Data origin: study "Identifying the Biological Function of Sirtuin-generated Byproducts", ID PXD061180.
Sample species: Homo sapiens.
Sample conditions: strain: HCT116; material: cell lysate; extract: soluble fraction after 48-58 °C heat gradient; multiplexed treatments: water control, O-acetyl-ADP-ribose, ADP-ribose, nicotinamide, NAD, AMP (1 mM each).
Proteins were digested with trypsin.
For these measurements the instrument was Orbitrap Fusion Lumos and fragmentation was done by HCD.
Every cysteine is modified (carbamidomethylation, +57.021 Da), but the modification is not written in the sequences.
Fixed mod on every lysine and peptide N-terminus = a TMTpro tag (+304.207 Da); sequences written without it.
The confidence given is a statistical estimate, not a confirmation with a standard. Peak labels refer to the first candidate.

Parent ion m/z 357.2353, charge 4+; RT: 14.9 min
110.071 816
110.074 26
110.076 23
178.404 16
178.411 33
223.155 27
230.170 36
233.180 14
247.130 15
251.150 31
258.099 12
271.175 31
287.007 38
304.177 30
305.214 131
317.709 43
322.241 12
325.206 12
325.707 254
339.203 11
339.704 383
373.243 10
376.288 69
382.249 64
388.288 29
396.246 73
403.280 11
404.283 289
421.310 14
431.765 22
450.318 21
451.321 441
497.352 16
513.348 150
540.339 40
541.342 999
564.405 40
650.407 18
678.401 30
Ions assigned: 451.321 -> y1 | 564.405 -> y2 | 404.283 -> b1 | 541.342 -> b2 | 271.175 -> b2 2+ | 678.401 -> b3 | 339.704 -> b3 2+ | 396.246 -> b4 2+ | 431.765 -> b5 2+ | 376.288 -> a1 | 513.348 -> a2 | 650.407 -> a3 | 223.155 -> int(HL-CO) | 251.150 -> int(HL) | 110.071 -> Imm-H | 305.214 -> cleaved tag
Best candidate: VHHLALK
Assignment confidence: very high
PTMs: only the fixed ones; Elemental formula: C54[13C]14H114N14[15N]4O14; Monoisotopic mass: 1424.9113 Da; Precursor error: +0.6 ppm; Matched intensity: 82%; Backbone bonds with an ion: 6 of 6; Protein's organism: Homo sapiens